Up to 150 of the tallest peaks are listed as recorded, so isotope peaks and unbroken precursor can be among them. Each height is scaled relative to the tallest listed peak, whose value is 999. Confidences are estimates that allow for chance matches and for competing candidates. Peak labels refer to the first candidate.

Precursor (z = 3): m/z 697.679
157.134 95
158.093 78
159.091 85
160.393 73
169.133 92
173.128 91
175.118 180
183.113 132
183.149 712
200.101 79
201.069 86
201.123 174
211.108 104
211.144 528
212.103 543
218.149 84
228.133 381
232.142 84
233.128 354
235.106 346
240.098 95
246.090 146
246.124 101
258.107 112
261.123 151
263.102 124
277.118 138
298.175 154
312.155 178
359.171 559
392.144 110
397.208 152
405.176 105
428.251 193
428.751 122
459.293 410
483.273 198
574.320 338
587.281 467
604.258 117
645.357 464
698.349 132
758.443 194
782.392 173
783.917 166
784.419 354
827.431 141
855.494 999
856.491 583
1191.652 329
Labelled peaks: 855.49 = y8, 856.49 = y8 isotope, 359.17 = int(PNF), 587.28 = int(PNFLD), 645.36 = y6, 459.29 = y4, 574.32 = y5, 483.27 = y9-H2O++, 758.44 = y7, 428.25 = y8++, 201.12 = y2-NH3, 397.21 = int(PIAD), 246.09 = b2, 428.75 = y8++ isotope, 604.26 = b5, 392.14 = int(DFE), 405.18 = int(FEQ), 218.15 = y2
Possible identities:
1. MNPNFLDFEQPIADLQAK	fairly confident, 90%
Modified residues: none
Calculated monoisotopic mass: 2090.0143 Da
Matched intensity: 46%
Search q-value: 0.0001
Protein: Acetyl-coenzyme A carboxylase carboxyl transferase subunit alpha (accA, Q9HXZ2)
Protein's organism: Pseudomonas aeruginosa
Neutral mass: 2090.015 Da
Residues whose order the peaks leave open: M1-N2, P3-F5, L6-Q10, L15-Q16, A17-K18

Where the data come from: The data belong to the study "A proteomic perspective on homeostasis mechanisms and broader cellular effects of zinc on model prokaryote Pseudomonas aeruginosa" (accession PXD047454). Biological source: Pseudomonas aeruginosa PAO1. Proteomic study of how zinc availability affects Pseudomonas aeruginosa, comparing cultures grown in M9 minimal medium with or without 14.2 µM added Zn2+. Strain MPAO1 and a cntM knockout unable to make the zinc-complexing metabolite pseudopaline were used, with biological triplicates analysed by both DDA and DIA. The sample: material: cells; medium: M9 minimal medium; time: 16 h (mid-log phase). The sample was digested using trypsin. The data come from Q Exactive.